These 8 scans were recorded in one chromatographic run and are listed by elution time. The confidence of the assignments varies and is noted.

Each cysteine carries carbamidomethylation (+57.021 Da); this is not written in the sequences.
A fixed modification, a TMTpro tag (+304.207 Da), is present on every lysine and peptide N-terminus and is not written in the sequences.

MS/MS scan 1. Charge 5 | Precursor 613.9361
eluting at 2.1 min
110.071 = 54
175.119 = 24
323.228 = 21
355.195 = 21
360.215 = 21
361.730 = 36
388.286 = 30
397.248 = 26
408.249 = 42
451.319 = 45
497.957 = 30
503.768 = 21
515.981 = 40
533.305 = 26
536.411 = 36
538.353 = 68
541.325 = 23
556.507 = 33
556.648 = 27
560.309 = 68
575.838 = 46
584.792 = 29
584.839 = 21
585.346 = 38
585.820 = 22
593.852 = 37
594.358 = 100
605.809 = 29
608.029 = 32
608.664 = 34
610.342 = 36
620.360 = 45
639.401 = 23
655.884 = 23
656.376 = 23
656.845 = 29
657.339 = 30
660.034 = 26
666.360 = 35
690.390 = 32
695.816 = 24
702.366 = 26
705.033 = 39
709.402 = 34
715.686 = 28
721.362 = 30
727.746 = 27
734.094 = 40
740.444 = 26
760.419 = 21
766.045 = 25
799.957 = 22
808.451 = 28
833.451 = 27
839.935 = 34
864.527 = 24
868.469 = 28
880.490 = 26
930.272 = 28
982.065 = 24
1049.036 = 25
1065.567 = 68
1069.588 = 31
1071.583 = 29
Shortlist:
1. KGSEASAASRQ(+0.98)SDTSGPVTTSK | favoured
2. KGSEASAASRQSDTSGPVTTSK isolated at M+1 | outside chance
Measured neutral mass: 3064.644 Da
Assigned peaks, taking the likeliest candidate:
110.071 = 54 "unknown"
175.119 = 24 "unknown"
323.228 = 21 "unknown"
355.195 = 21 "int GPVT"
360.215 = 21 "unknown"
361.730 = 36 "unknown"
388.286 = 30 "unknown"
397.248 = 26 "unknown"
408.249 = 42 "unknown"
451.319 = 45 "y1"
497.957 = 30 "unknown"
503.768 = 21 "unknown"
515.981 = 40 "unknown"
533.305 = 26 "unknown"
536.411 = 36 "unknown"
538.353 = 68 "y2"
541.325 = 23 "b5^2+"
556.507 = 33 "unknown"
556.648 = 27 "unknown"
560.309 = 68 "unknown"
575.838 = 46 "b6-18^2+"
584.792 = 29 "unknown"
584.839 = 21 "b6^2+"
585.346 = 38 "unknown"
585.820 = 22 "unknown"
593.852 = 37 "unknown"
594.358 = 100 "unknown"
605.809 = 29 "unknown"
608.029 = 32 "unknown"
608.664 = 34 "unknown"
610.342 = 36 "prec-18^5+"
620.360 = 45 "b7^2+"
639.401 = 23 "y3"
655.884 = 23 "b8^2+"
656.376 = 23 "unknown"
656.845 = 29 "unknown"
657.339 = 30 "unknown"
660.034 = 26 "unknown"
666.360 = 35 "unknown"
690.390 = 32 "b9-18^2+"
695.816 = 24 "unknown"
702.366 = 26 "unknown"
705.033 = 39 "unknown"
709.402 = 34 "unknown"
715.686 = 28 "unknown"
721.362 = 30 "unknown"
727.746 = 27 "unknown"
734.094 = 40 "unknown"
740.444 = 26 "y4"
760.419 = 21 "unknown"
766.045 = 25 "unknown"
799.957 = 22 "unknown"
808.451 = 28 "unknown"
833.451 = 27 "b11-17^2+"
839.935 = 34 "unknown"
864.527 = 24 "b3-17"
868.469 = 28 "unknown"
880.490 = 26 "unknown"
930.272 = 28 "unknown"
982.065 = 24 "unknown"
1049.036 = 25 "unknown"
1065.567 = 68 "b16^2+"
1069.588 = 31 "unknown"
1071.583 = 29 "unknown"

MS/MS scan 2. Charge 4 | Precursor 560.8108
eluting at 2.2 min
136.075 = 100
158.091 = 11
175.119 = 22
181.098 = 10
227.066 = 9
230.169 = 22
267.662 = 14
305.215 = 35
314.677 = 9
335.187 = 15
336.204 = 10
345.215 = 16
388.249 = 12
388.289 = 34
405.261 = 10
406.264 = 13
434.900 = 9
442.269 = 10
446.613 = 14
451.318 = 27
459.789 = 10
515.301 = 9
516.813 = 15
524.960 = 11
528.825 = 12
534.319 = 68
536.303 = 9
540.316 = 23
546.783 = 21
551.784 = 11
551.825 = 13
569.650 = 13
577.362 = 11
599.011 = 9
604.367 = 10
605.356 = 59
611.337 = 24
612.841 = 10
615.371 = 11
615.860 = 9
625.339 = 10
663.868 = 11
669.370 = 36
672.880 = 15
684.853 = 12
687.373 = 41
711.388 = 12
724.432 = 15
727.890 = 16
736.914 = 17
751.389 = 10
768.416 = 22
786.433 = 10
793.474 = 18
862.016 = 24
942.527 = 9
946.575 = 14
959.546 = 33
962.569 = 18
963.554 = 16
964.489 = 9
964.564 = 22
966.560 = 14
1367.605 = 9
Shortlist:
1. TQAYQDQKPGT(-18.01)SGLR | uncertain
2. TQAYQDQKPGTS(-18.01)GLR | outside chance
Measured neutral mass: 2239.214 Da
Assigned peaks, taking the likeliest candidate:
136.075 = 100 "Y immonium"
158.091 = 11 "y1-17"
175.119 = 22 "y1"
181.098 = 10 "unknown"
227.066 = 9 "unknown"
230.169 = 22 "unknown"
267.662 = 14 "unknown"
305.215 = 35 "tag ion"
314.677 = 9 "unknown"
335.187 = 15 "y7^2+"
336.204 = 10 "unknown"
345.215 = 16 "unknown"
388.249 = 12 "unknown"
388.289 = 34 "unknown"
405.261 = 10 "unknown"
406.264 = 13 "b1"
434.900 = 9 "unknown"
442.269 = 10 "unknown"
446.613 = 14 "unknown"
451.318 = 27 "unknown"
459.789 = 10 "unknown"
515.301 = 9 "y5"
516.813 = 15 "unknown"
524.960 = 11 "unknown"
528.825 = 12 "unknown"
534.319 = 68 "b2"
536.303 = 9 "unknown"
540.316 = 23 "unknown"
546.783 = 21 "unknown"
551.784 = 11 "unknown"
551.825 = 13 "unknown"
569.650 = 13 "y13^3+"
577.362 = 11 "a3"
599.011 = 9 "unknown"
604.367 = 10 "unknown"
605.356 = 59 "b3"
611.337 = 24 "unknown"
612.841 = 10 "unknown"
615.371 = 11 "y9^2+"
615.860 = 9 "unknown"
625.339 = 10 "unknown"
663.868 = 11 "y10-18^2+"
669.370 = 36 "y7"
672.880 = 15 "y10^2+"
684.853 = 12 "unknown"
687.373 = 41 "unknown"
711.388 = 12 "unknown"
724.432 = 15 "unknown"
727.890 = 16 "unknown"
736.914 = 17 "y11^2+"
751.389 = 10 "b4-17"
768.416 = 22 "b4"
786.433 = 10 "b8^2+"
793.474 = 18 "unknown"
862.016 = 24 "unknown"
942.527 = 9 "unknown"
946.575 = 14 "unknown"
959.546 = 33 "unknown"
962.569 = 18 "unknown"
963.554 = 16 "unknown"
964.489 = 9 "unknown"
964.564 = 22 "unknown"
966.560 = 14 "unknown"
1367.605 = 9 "unknown"

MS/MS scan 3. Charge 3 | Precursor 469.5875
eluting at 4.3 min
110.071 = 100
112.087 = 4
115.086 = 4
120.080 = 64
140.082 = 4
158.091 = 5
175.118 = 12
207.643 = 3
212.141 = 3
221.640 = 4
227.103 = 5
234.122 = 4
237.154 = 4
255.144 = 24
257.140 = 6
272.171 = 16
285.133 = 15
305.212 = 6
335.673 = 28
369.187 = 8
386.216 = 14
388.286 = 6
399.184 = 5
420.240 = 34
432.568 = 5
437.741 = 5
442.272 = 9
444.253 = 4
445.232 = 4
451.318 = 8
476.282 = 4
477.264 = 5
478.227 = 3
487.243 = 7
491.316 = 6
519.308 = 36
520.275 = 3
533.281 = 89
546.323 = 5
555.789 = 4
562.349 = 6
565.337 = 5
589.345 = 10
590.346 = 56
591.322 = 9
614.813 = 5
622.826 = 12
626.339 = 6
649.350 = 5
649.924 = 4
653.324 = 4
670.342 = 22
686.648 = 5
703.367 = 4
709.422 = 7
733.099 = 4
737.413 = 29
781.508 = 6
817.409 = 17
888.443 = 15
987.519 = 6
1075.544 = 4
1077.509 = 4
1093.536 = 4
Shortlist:
1. DVAFHFNPR | secure
Matched intensity: 77%; Measured neutral mass: 1405.741 Da; Cleavage: one end was not made by the enzyme; Order taken from the database: none
Assigned peaks:
110.071 = 100 "H immonium"
112.087 = 4 "R-17 immonium"
115.086 = 4 "unknown"
120.080 = 64 "F immonium"
140.082 = 4 "unknown"
158.091 = 5 "y1-17"
175.118 = 12 "y1"
207.643 = 3 "unknown"
212.141 = 3 "unknown"
221.640 = 4 "unknown"
227.103 = 5 "unknown"
234.122 = 4 "unknown"
237.154 = 4 "unknown"
255.144 = 24 "y2-17"
257.140 = 6 "int FH-28"
272.171 = 16 "y2"
285.133 = 15 "int FH"
305.212 = 6 "tag ion"
335.673 = 28 "y5^2+"
369.187 = 8 "y3-17"
386.216 = 14 "y3"
388.286 = 6 "unknown"
399.184 = 5 "unknown"
420.240 = 34 "b1"
432.568 = 5 "unknown"
437.741 = 5 "b5^2+"
442.272 = 9 "unknown"
444.253 = 4 "unknown"
445.232 = 4 "unknown"
451.318 = 8 "unknown"
476.282 = 4 "unknown"
477.264 = 5 "unknown"
478.227 = 3 "unknown"
487.243 = 7 "unknown"
491.316 = 6 "a2"
519.308 = 36 "b2"
520.275 = 3 "unknown"
533.281 = 89 "y4"
546.323 = 5 "unknown"
555.789 = 4 "unknown"
562.349 = 6 "a3"
565.337 = 5 "unknown"
589.345 = 10 "unknown"
590.346 = 56 "b3"
591.322 = 9 "unknown"
614.813 = 5 "unknown"
622.826 = 12 "unknown"
626.339 = 6 "unknown"
649.350 = 5 "unknown"
649.924 = 4 "unknown"
653.324 = 4 "unknown"
670.342 = 22 "y5"
686.648 = 5 "unknown"
703.367 = 4 "unknown"
709.422 = 7 "a4"
733.099 = 4 "unknown"
737.413 = 29 "b4"
781.508 = 6 "unknown"
817.409 = 17 "y6"
888.443 = 15 "y7"
987.519 = 6 "y8"
1075.544 = 4 "unknown"
1077.509 = 4 "unknown"
1093.536 = 4 "unknown"

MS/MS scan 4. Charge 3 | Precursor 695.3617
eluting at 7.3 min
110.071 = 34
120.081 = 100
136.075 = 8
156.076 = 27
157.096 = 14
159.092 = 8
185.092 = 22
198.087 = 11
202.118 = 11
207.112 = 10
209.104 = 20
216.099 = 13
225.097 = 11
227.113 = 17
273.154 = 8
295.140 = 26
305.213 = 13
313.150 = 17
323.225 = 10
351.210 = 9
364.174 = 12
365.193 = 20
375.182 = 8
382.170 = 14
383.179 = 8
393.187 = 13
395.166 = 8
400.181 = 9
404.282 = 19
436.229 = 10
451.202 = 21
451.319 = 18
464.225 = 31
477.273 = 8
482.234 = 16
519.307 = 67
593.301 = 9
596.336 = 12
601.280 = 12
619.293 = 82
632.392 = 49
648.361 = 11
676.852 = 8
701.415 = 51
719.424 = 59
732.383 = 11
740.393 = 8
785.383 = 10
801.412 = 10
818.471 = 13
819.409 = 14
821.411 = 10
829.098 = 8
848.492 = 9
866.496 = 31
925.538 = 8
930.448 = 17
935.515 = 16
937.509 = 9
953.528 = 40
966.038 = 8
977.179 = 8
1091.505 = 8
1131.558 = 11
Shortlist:
1. VDLSFSPSQSLPASHAH | secure
Matched intensity: 74%; Measured neutral mass: 2083.063 Da; Cleavage: one end was not made by the enzyme; Order taken from the database: P7-Q9, P12-A13
Assigned peaks:
110.071 = 34 "H immonium"
120.081 = 100 "F immonium"
136.075 = 8 "unknown"
156.076 = 27 "y1"
157.096 = 14 "int SP-28"
159.092 = 8 "unknown"
185.092 = 22 "int SP"
198.087 = 11 "int SQ-18"
202.118 = 11 "unknown"
207.112 = 10 "unknown"
209.104 = 20 "y2-18"
216.099 = 13 "int SQ"
225.097 = 11 "int SH"
227.113 = 17 "y2"
273.154 = 8 "unknown"
295.140 = 26 "int PSQ-18"
305.213 = 13 "tag ion"
313.150 = 17 "int PSQ"
323.225 = 10 "unknown"
351.210 = 9 "unknown"
364.174 = 12 "y3"
365.193 = 20 "unknown"
375.182 = 8 "unknown"
382.170 = 14 "unknown"
383.179 = 8 "unknown"
393.187 = 13 "int PASH"
395.166 = 8 "unknown"
400.181 = 9 "int SPSQ"
404.282 = 19 "b1"
436.229 = 10 "unknown"
451.202 = 21 "y4"
451.319 = 18 "unknown"
464.225 = 31 "int PASHA"
477.273 = 8 "unknown"
482.234 = 16 "unknown"
519.307 = 67 "b2"
593.301 = 9 "unknown"
596.336 = 12 "unknown"
601.280 = 12 "y6-18"
619.293 = 82 "y6"
632.392 = 49 "b3"
648.361 = 11 "unknown"
676.852 = 8 "unknown"
701.415 = 51 "b4-18"
719.424 = 59 "b4"
732.383 = 11 "y7"
740.393 = 8 "unknown"
785.383 = 10 "unknown"
801.412 = 10 "unknown"
818.471 = 13 "unknown"
819.409 = 14 "y8"
821.411 = 10 "unknown"
829.098 = 8 "unknown"
848.492 = 9 "b5-18"
866.496 = 31 "b5"
925.538 = 8 "unknown"
930.448 = 17 "y9-17"
935.515 = 16 "b6-18"
937.509 = 9 "unknown"
953.528 = 40 "b6"
966.038 = 8 "unknown"
977.179 = 8 "unknown"
1091.505 = 8 "unknown"
1131.558 = 11 "y11"

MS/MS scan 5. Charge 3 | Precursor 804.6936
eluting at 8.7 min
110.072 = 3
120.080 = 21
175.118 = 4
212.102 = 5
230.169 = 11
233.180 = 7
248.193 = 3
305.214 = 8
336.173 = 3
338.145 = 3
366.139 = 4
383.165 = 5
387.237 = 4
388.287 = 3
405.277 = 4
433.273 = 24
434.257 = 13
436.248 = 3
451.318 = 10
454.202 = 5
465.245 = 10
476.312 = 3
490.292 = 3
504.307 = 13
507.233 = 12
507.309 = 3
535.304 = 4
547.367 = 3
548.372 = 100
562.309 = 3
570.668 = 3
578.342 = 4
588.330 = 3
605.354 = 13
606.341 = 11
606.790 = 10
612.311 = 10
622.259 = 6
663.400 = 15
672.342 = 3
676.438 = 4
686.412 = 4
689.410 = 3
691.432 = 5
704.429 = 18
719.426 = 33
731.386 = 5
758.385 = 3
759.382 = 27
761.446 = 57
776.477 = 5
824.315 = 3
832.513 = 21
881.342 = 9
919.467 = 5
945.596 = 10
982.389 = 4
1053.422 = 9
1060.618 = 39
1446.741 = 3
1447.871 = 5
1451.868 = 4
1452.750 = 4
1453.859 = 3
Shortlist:
1. CFFPNGNAFATGSDDATCR | secure
Matched intensity: 19%; Measured neutral mass: 2411.059 Da; Cleavage: one end was not made by the enzyme; Order taken from the database: P4-F9, S13-D14, A16-C18
Assigned peaks:
110.072 = 3 "unknown"
120.080 = 21 "F immonium"
175.118 = 4 "y1"
212.102 = 5 "unknown"
230.169 = 11 "unknown"
233.180 = 7 "unknown"
248.193 = 3 "unknown"
305.214 = 8 "tag ion"
336.173 = 3 "unknown"
338.145 = 3 "unknown"
366.139 = 4 "unknown"
383.165 = 5 "unknown"
387.237 = 4 "unknown"
388.287 = 3 "unknown"
405.277 = 4 "unknown"
433.273 = 24 "unknown"
434.257 = 13 "unknown"
436.248 = 3 "unknown"
451.318 = 10 "unknown"
454.202 = 5 "unknown"
465.245 = 10 "b1"
476.312 = 3 "unknown"
490.292 = 3 "unknown"
504.307 = 13 "unknown"
507.233 = 12 "y4"
507.309 = 3 "unknown"
535.304 = 4 "unknown"
547.367 = 3 "unknown"
548.372 = 100 "unknown"
562.309 = 3 "unknown"
570.668 = 3 "unknown"
578.342 = 4 "unknown"
588.330 = 3 "unknown"
605.354 = 13 "unknown"
606.341 = 11 "unknown"
606.790 = 10 "unknown"
612.311 = 10 "b2"
622.259 = 6 "y5"
663.400 = 15 "unknown"
672.342 = 3 "unknown"
676.438 = 4 "unknown"
686.412 = 4 "unknown"
689.410 = 3 "unknown"
691.432 = 5 "unknown"
704.429 = 18 "unknown"
719.426 = 33 "unknown"
731.386 = 5 "a3"
758.385 = 3 "unknown"
759.382 = 27 "b3"
761.446 = 57 "unknown"
776.477 = 5 "unknown"
824.315 = 3 "y7"
832.513 = 21 "unknown"
881.342 = 9 "y8"
919.467 = 5 "unknown"
945.596 = 10 "unknown"
982.389 = 4 "y9"
1053.422 = 9 "y10"
1060.618 = 39 "unknown"
1446.741 = 3 "unknown"
1447.871 = 5 "unknown"
1451.868 = 4 "unknown"
1452.750 = 4 "unknown"
1453.859 = 3 "unknown"

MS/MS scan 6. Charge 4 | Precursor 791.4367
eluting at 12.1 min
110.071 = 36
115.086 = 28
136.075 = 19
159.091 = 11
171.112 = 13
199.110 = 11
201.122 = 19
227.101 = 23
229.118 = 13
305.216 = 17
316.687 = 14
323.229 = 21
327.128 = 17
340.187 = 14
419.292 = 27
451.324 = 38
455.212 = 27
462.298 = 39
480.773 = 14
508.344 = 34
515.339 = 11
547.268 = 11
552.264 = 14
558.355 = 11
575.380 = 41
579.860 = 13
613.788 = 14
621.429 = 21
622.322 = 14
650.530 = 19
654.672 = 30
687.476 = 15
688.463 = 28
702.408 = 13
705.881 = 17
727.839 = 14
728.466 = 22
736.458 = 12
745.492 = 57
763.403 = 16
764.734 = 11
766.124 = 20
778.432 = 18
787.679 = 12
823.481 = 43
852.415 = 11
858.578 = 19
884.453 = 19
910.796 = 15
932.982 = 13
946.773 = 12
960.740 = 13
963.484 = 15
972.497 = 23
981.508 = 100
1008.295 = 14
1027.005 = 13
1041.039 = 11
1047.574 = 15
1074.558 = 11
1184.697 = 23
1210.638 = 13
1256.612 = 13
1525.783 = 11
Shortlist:
1. RLLGLRGEPPELDLSYSHSDLGK isolated at M+2 | probable
Matched intensity: 45%; Measured neutral mass: 3161.718 Da (M+2 peak); Order taken from the database: R1-L3, G4-R6, G7-E8, E11-L12, L14-S15
Assigned peaks:
110.071 = 36 "H immonium"
115.086 = 28 "unknown"
136.075 = 19 "Y immonium"
159.091 = 11 "unknown"
171.112 = 13 "unknown"
199.110 = 11 "unknown"
201.122 = 19 "unknown"
227.101 = 23 "unknown"
229.118 = 13 "unknown"
305.216 = 17 "tag ion"
316.687 = 14 "unknown"
323.229 = 21 "unknown"
327.128 = 17 "unknown"
340.187 = 14 "int PEL"
419.292 = 27 "unknown"
451.324 = 38 "y1"
455.212 = 27 "int PELD"
462.298 = 39 "unknown"
480.773 = 14 "y6^2+"
508.344 = 34 "y2"
515.339 = 11 "unknown"
547.268 = 11 "unknown"
552.264 = 14 "int PPELD"
558.355 = 11 "unknown"
575.380 = 41 "unknown"
579.860 = 13 "unknown"
613.788 = 14 "unknown"
621.429 = 21 "y3"
622.322 = 14 "y14^3+"
650.530 = 19 "unknown"
654.672 = 30 "y15^3+"
687.476 = 15 "b3"
688.463 = 28 "unknown"
702.408 = 13 "unknown"
705.881 = 17 "y10^2+"
727.839 = 14 "unknown"
728.466 = 22 "unknown"
736.458 = 12 "y4"
745.492 = 57 "unknown"
763.403 = 16 "y11^2+"
764.734 = 11 "unknown"
766.124 = 20 "unknown"
778.432 = 18 "unknown"
787.679 = 12 "unknown"
823.481 = 43 "y5"
852.415 = 11 "unknown"
858.578 = 19 "unknown"
884.453 = 19 "y13^2+"
910.796 = 15 "unknown"
932.982 = 13 "y14^2+"
946.773 = 12 "unknown"
960.740 = 13 "unknown"
963.484 = 15 "unknown"
972.497 = 23 "y15-18^2+"
981.508 = 100 "y15^2+"
1008.295 = 14 "unknown"
1027.005 = 13 "unknown"
1041.039 = 11 "unknown"
1047.574 = 15 "y7"
1074.558 = 11 "y17^2+"
1184.697 = 23 "unknown"
1210.638 = 13 "y8"
1256.612 = 13 "unknown"
1525.783 = 11 "y11"

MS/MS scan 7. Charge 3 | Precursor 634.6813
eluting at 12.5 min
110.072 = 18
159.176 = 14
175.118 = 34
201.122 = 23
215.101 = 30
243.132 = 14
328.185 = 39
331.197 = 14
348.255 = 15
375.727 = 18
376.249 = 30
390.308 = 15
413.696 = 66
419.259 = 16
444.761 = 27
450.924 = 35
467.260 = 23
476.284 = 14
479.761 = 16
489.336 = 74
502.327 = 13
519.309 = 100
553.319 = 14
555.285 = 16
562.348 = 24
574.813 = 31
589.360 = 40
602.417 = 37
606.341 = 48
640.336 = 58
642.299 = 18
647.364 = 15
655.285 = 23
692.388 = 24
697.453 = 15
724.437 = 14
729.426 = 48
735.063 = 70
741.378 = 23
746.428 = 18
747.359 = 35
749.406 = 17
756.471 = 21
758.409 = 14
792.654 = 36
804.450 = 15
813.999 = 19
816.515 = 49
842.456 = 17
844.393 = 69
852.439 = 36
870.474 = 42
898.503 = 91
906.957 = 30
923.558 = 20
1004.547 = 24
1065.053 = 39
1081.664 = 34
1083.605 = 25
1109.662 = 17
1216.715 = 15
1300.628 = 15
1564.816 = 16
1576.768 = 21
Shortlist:
1. AILVDLEPGT(-18.01)MDSVR | outside chance
2. AILVDLEPGTMDS(-18.01)VR | outside chance
3. AILVDLEPGTMD(-18.01)SVR | outside chance
Measured neutral mass: 1901.022 Da
Assigned peaks, taking the likeliest candidate:
110.072 = 18 "unknown"
159.176 = 14 "unknown"
175.118 = 34 "y1"
201.122 = 23 "unknown"
215.101 = 30 "unknown"
243.132 = 14 "unknown"
328.185 = 39 "int LVD"
331.197 = 14 "unknown"
348.255 = 15 "a1"
375.727 = 18 "unknown"
376.249 = 30 "b1"
390.308 = 15 "unknown"
413.696 = 66 "y8-18^2+"
419.259 = 16 "unknown"
444.761 = 27 "unknown"
450.924 = 35 "unknown"
467.260 = 23 "unknown"
476.284 = 14 "unknown"
479.761 = 16 "unknown"
489.336 = 74 "b2"
502.327 = 13 "unknown"
519.309 = 100 "unknown"
553.319 = 14 "unknown"
555.285 = 16 "unknown"
562.348 = 24 "unknown"
574.813 = 31 "unknown"
589.360 = 40 "unknown"
602.417 = 37 "b3"
606.341 = 48 "unknown"
640.336 = 58 "unknown"
642.299 = 18 "y12-17^2+"
647.364 = 15 "unknown"
655.285 = 23 "unknown"
692.388 = 24 "unknown"
697.453 = 15 "unknown"
724.437 = 14 "unknown"
729.426 = 48 "unknown"
735.063 = 70 "unknown"
741.378 = 23 "unknown"
746.428 = 18 "unknown"
747.359 = 35 "unknown"
749.406 = 17 "unknown"
756.471 = 21 "unknown"
758.409 = 14 "unknown"
792.654 = 36 "unknown"
804.450 = 15 "unknown"
813.999 = 19 "unknown"
816.515 = 49 "b5"
842.456 = 17 "unknown"
844.393 = 69 "y8"
852.439 = 36 "unknown"
870.474 = 42 "unknown"
898.503 = 91 "unknown"
906.957 = 30 "unknown"
923.558 = 20 "unknown"
1004.547 = 24 "unknown"
1065.053 = 39 "unknown"
1081.664 = 34 "unknown"
1083.605 = 25 "unknown"
1109.662 = 17 "unknown"
1216.715 = 15 "unknown"
1300.628 = 15 "y12"
1564.816 = 16 "unknown"
1576.768 = 21 "unknown"

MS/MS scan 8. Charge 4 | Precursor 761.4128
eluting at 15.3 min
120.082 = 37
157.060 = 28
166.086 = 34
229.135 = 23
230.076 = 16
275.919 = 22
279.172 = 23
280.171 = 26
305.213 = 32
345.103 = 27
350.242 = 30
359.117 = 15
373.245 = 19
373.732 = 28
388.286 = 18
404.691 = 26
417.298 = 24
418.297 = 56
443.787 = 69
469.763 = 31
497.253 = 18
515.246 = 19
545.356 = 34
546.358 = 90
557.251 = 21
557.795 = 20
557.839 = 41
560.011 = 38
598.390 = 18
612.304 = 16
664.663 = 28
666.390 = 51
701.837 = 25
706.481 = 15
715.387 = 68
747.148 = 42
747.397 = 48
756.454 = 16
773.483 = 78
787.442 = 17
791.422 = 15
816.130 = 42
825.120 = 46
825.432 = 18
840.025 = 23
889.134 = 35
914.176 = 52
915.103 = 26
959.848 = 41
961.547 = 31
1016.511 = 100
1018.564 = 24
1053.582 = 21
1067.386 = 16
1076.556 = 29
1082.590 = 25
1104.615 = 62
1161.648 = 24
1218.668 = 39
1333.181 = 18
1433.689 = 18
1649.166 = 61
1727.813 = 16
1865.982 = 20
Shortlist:
1. LQLNIVEMKDENATLDGGDVLF | probable
Matched intensity: 29%; Measured neutral mass: 3041.622 Da; Cleavage: one end was not made by the enzyme; Order taken from the database: L3-N4, I5-E11, A13-T14, L15-D16, G17-D19
Assigned peaks:
120.082 = 37 "F immonium"
157.060 = 28 "unknown"
166.086 = 34 "y1"
229.135 = 23 "unknown"
230.076 = 16 "int DGG"
275.919 = 22 "unknown"
279.172 = 23 "y2"
280.171 = 26 "unknown"
305.213 = 32 "tag ion"
345.103 = 27 "int DGGD"
350.242 = 30 "unknown"
359.117 = 15 "int DEN"
373.245 = 19 "unknown"
373.732 = 28 "unknown"
388.286 = 18 "unknown"
404.691 = 26 "unknown"
417.298 = 24 "unknown"
418.297 = 56 "b1"
443.787 = 69 "unknown"
469.763 = 31 "unknown"
497.253 = 18 "unknown"
515.246 = 19 "unknown"
545.356 = 34 "unknown"
546.358 = 90 "b2"
557.251 = 21 "unknown"
557.795 = 20 "unknown"
557.839 = 41 "unknown"
560.011 = 38 "unknown"
598.390 = 18 "unknown"
612.304 = 16 "unknown"
664.663 = 28 "unknown"
666.390 = 51 "unknown"
701.837 = 25 "unknown"
706.481 = 15 "unknown"
715.387 = 68 "unknown"
747.148 = 42 "unknown"
747.397 = 48 "unknown"
756.454 = 16 "b4-17"
773.483 = 78 "b4"
787.442 = 17 "unknown"
791.422 = 15 "int KDEN"
816.130 = 42 "unknown"
825.120 = 46 "unknown"
825.432 = 18 "unknown"
840.025 = 23 "unknown"
889.134 = 35 "unknown"
914.176 = 52 "unknown"
915.103 = 26 "unknown"
959.848 = 41 "unknown"
961.547 = 31 "b11^2+"
1016.511 = 100 "unknown"
1018.564 = 24 "b12^2+"
1053.582 = 21 "unknown"
1067.386 = 16 "unknown"
1076.556 = 29 "unknown"
1082.590 = 25 "unknown"
1104.615 = 62 "b14^2+"
1161.648 = 24 "unknown"
1218.668 = 39 "b16^2+"
1333.181 = 18 "b19^2+"
1433.689 = 18 "unknown"
1649.166 = 61 "unknown"
1727.813 = 16 "unknown"
1865.982 = 20 "unknown"

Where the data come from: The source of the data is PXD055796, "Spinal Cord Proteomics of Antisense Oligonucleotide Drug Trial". The sample was prepared from Homo sapiens. Conditions of this sample: run type: fraction series; material: spinal cord tissue; extract: high-pH reversed-phase peptide fraction; fraction: 87. Peptides were generated by digestion with trypsin. The mass spectrometer used was Orbitrap Astral, with HCD as the fragmentation method.